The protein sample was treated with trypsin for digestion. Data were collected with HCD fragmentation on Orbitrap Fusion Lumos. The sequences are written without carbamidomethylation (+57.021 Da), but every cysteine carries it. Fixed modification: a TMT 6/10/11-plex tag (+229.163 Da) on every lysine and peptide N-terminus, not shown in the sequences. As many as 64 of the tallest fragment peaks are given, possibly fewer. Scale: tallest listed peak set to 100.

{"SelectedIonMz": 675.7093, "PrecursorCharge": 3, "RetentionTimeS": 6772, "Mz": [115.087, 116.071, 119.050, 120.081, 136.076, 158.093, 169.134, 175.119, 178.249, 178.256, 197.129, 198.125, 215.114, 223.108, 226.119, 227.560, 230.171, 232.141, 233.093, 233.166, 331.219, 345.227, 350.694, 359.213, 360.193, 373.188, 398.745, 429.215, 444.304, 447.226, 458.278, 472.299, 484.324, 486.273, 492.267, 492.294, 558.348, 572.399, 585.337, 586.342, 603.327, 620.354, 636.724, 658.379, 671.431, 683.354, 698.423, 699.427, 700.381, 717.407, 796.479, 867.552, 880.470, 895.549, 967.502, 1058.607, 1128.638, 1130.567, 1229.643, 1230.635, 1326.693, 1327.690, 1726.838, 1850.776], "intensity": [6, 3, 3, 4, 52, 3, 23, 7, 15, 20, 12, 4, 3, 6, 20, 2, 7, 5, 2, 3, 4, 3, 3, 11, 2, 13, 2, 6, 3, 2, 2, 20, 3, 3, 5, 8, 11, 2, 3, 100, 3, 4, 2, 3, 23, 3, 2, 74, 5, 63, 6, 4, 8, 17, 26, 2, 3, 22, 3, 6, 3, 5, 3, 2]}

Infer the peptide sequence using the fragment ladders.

At charge 3+, a precursor m/z of 675.7093 gives a neutral mass of 2024.106 Da.

Take water plus a proton (19.018) as the start and read the y series from the C-terminus:
y1 175.119: +156.101 = R
y2 232.141: +57.022 = G
y3 345.227: +113.086 = L/I
y4 492.294: +147.067 = F
y5 620.354: +128.060 = Q
y6 717.407: +97.053 = P
y7 880.470: +163.063 = Y
y8 967.502: +87.032 = S
y9 1130.567: +163.065 = Y
y10 1229.643: +99.076 = V
y11 1326.693: +97.050 = P
From the final y ion to the full peptide (MH+): 698.42 = an unread stretch

The b ladder begins at 1.007 (a proton) and is read from the N-terminus:
b1 359.213: +358.206 = E with the terminal +229.16
b2 472.299: +113.086 = L/I
b3 586.342: +114.043 = N
b4 699.427: +113.085 = L/I
b5 796.479: +97.052 = P
b6 895.549: +99.070 = V
b7 1058.607: +163.058 = Y

It matches ELNIPVYSYPQFLGR, which is 2024.093 Da by calculation. These steps cannot tell L from I.

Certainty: confident
Marked peaks:
b3	586.342
b4	699.427
y6	717.407
imm Y	136.076
y8	967.502
a4	671.431
internal PV-CO	169.134
y9	1130.567
internal PQ	226.119
b2	472.299
b6	895.549
internal PQF	373.188
internal PV	197.129
b1	359.213
a3	558.348
y7	880.470
y4	492.294
cleaved tag	230.171
y1	175.119
b5	796.479
y6-NH3	700.381
y2	232.141
a6	867.552
y5	620.354
internal PQ-CO	198.125
imm F	120.081
a1	331.219
y1-NH3	158.093
y3	345.227
y5-NH3	603.327
internal PQFL	486.273
y11	1326.693
y6-NH3²⁺	350.694
y2-NH3	215.114
y10	1229.643
a2	444.304
internal PVY	360.193
internal PVYS	447.226
b7	1058.607